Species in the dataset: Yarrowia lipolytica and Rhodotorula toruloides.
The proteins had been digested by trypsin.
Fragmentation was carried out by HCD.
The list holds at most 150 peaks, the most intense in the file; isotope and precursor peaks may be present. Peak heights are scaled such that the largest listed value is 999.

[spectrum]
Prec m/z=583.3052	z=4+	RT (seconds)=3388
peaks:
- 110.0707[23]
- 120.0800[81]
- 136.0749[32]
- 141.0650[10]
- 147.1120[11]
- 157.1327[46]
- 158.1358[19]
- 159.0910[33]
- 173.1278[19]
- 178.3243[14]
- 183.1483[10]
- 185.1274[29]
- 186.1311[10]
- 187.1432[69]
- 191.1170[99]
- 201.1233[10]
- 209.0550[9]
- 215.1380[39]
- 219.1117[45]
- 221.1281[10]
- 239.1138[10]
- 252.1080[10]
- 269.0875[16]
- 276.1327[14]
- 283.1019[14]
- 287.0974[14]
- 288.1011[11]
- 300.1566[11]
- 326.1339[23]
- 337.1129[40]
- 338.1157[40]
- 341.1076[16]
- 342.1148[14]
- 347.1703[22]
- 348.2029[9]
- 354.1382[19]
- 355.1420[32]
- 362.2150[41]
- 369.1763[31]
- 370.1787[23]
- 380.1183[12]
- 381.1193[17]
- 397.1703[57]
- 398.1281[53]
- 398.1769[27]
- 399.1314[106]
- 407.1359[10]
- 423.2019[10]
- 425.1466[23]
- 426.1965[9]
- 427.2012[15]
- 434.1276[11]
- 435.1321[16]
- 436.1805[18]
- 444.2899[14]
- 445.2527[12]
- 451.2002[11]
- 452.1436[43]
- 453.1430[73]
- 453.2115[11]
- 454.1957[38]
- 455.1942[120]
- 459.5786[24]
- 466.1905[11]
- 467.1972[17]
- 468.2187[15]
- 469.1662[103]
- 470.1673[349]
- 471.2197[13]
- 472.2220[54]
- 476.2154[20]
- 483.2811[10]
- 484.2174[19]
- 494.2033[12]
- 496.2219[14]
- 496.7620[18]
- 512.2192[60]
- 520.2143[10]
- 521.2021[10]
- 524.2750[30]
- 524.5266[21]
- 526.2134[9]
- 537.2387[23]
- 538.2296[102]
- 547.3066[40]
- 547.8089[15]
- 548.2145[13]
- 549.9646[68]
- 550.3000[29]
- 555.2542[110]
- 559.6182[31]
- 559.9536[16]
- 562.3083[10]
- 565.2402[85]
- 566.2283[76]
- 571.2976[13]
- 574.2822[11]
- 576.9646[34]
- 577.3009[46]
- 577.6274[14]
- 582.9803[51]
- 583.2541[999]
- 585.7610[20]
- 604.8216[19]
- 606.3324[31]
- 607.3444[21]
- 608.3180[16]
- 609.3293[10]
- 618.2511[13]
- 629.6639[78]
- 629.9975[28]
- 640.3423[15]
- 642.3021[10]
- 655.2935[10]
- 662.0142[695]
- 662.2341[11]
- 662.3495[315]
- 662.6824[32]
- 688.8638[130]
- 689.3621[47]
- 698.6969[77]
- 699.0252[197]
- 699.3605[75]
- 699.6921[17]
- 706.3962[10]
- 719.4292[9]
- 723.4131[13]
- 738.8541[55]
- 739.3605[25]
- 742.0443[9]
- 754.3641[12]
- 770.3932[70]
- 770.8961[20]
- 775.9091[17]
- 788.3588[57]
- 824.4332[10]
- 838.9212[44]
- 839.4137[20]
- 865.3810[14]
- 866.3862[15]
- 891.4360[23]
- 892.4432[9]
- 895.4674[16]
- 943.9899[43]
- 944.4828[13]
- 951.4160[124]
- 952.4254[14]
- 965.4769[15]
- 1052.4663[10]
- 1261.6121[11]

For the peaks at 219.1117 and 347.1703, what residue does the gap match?
Difference 128.0586, in line with glutamine (Q) (residue mass 128.0586).

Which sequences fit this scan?
AFQPPIHYPADQIEPPRTPR (secure, 99%)

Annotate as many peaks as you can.
662.0142 y17^3+, 662.3495 y17^3+ 13C, 688.8638 y12^2+, 191.1170 a2, 120.0800 immonium F, 629.6639 y16^3+, 770.3932 y13^2+, 689.3621 y12^2+ 13C, 219.1117 b2, 838.9212 y14^2+, 943.9899 y16^2+, 362.2150 y6^2+, 547.3066 y9^2+, 662.6824 y17^3+ 13C2, 136.0749 immonium Y, 559.6182 y14^3+, 629.9975 y16^3+ 13C, 398.1769 HYP internal, 459.5786 y12^3+, 110.0707 immonium H, 347.1703 b3, 770.8961 y13^2+ 13C, 604.8216 y10^2+, 496.7620 y17^4+, 608.3180 PPIHY internal, 559.9536 y14^3+ 13C, 895.4674 y15^2+, 547.8089 y9^2+ 13C, 640.3423 y11^2+, 445.2527 PPIH internal, 706.3962 y6-NH3, 483.2811 y8^2+, 348.2029 PIH internal